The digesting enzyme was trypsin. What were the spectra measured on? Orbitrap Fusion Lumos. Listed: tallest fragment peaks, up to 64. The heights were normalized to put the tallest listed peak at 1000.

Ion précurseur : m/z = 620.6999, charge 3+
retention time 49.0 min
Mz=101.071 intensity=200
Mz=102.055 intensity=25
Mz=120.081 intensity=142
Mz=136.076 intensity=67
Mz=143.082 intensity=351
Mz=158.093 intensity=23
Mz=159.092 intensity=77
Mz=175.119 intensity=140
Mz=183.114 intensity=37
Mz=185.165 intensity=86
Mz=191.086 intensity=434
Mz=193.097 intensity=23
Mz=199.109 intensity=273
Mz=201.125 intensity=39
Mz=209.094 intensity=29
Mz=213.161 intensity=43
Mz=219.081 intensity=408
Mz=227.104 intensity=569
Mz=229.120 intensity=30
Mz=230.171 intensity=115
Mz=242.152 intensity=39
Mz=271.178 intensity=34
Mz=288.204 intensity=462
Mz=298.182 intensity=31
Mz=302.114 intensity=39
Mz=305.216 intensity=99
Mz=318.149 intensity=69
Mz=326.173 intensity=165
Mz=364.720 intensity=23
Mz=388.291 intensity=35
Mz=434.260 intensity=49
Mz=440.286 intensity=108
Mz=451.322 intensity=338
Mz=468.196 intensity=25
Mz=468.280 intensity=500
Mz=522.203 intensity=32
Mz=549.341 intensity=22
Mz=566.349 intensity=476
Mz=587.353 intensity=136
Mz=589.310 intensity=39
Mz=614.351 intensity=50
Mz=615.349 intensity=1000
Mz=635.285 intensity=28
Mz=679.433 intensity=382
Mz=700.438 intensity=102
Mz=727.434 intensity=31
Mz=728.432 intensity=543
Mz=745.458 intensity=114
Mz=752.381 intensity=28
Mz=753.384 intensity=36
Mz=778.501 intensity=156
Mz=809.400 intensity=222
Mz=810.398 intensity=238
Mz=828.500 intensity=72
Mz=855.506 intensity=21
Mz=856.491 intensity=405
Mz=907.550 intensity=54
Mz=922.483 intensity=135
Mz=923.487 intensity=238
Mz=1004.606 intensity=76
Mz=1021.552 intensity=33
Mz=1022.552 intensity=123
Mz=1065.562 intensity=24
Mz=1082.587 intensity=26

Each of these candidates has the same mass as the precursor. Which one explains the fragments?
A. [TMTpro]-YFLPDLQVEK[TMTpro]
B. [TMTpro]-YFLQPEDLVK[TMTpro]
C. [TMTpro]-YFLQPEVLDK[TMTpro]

Candidate C. Matching b and y ions: 5 for A, 9 for B and 11 for C.

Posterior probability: 99%
Ion assignments: 101.071 Imm-Q | 102.055 Imm-E | 120.081 Imm-F | 136.076 Imm-Y | 185.165 VL-CO internal | 199.109 PE-CO internal | 201.125 EV-CO internal | 209.094 PE-H2O internal | 213.161 VL internal | 227.104 PE internal | 229.120 EV internal | 242.152 LQ internal | 305.216 whole tag | 326.173 PEV internal | 440.286 a1 | 451.322 y1 | 468.280 b1 | 566.349 y2 | 587.353 a2 | 615.349 b2 | 679.433 y3 | 700.438 a3 | 728.432 b3 | 778.501 y4 | 828.500 a4 | 856.491 b4 | 907.550 y5 | 1004.606 y6 | 1065.562 b6-NH3 | 1082.587 b6